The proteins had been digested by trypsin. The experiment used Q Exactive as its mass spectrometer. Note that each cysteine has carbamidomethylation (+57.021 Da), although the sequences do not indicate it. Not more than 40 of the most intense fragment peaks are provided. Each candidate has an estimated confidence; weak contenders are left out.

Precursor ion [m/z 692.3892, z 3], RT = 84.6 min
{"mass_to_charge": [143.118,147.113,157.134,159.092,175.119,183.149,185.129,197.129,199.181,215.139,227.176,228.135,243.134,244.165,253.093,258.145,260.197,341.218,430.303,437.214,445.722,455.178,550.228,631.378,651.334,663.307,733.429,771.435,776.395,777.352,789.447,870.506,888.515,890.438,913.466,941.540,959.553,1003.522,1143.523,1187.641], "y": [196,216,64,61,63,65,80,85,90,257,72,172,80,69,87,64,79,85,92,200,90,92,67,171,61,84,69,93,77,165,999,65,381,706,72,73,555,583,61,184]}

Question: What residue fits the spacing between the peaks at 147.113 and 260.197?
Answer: Observed 113.084, residue mass 113.084, matched to leucine or isoleucine (L/I).

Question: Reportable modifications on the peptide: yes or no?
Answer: No reportable modification.

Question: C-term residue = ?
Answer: Lysine (K)

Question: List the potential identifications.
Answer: IAHDPELNLLAVGTSNGLLK
Estimated confidence: high

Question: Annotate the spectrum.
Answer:
147.113,y1
260.197,y2
430.303,y4
631.378,y6
789.447,y8
888.515,y9
959.553,y10
185.129,b2
437.214,b4
663.307,b6
776.395,b7
890.438,b8
445.722,b8++
1003.522,b9
1187.641,b11
870.506,y9-H2O
941.540,y10-H2O
157.134,a2
199.181,int LL-CO
215.139,int EL-CO
227.176,int LL
228.135,int LN
243.134,int EL
253.093,int HD
258.145,int VGT
341.218,int LNL

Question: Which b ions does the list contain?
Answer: b2, b4, b6, b7, b8, b9 and b11.

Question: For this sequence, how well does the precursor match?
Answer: The theoretical value, m/z 692.3880, yields a relative error of +1.7 ppm.

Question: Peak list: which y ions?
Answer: y1, y2, y4, y6, y8, y9 and y10.